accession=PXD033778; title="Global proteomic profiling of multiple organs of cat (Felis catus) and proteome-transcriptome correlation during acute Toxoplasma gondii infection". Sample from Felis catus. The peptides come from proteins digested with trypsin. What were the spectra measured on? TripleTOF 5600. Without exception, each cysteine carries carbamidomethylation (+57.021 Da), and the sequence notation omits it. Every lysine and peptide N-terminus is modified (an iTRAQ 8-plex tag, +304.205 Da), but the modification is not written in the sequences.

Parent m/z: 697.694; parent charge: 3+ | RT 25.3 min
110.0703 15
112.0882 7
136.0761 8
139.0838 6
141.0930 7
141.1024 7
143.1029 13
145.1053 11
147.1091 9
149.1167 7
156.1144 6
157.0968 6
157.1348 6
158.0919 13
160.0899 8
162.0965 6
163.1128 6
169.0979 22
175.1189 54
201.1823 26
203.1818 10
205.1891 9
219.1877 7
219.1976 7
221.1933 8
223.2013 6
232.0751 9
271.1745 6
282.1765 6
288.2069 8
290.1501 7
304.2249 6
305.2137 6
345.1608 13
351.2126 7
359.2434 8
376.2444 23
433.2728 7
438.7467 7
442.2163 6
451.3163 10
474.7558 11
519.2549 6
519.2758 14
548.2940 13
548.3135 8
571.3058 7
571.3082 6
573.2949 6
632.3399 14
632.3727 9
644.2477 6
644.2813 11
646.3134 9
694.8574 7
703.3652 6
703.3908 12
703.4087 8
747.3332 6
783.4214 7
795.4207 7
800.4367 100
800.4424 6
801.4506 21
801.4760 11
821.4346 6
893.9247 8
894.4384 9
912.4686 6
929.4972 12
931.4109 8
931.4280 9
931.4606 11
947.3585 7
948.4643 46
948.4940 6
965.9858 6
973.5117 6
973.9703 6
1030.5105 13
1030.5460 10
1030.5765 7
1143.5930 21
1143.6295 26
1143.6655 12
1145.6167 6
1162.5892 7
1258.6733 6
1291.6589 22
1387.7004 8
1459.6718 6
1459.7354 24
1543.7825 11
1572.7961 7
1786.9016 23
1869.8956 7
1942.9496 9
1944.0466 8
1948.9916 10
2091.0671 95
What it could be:
#1 AGDREDITEPAICALR	99%
Formula: C80[13C]7H147N26[15N]O30S; Organism: Felis catus; Observed mass: 2090.060 Da
What each peak is: 175.1189 y1; 288.2069 y2; 359.2434 y3; 519.2758 y4; 703.3908 y6; 800.4424 y7; 929.4972 y8; 1030.5460 y9; 1143.6295 y10; 1387.7004 y12; 1543.7825 y13; 376.2444 b1; 433.2728 b2; 548.2940 b3; 948.4643 b6; 1162.5892 b8; 1291.6589 b9; 646.3134 b9++; 694.8574 b10++; 1459.7354 b11; 1572.7961 b12; 158.0919 y1-NH3; 271.1745 y2-NH3; 783.4214 y7-NH3; 912.4686 y8-NH3; 931.4280 b6-NH3; 573.2949 b8-NH3++; 893.9247 b14-NH3++; 345.1608 internal AIC; 112.0882 imm(R-NH3); 305.2137 tag ion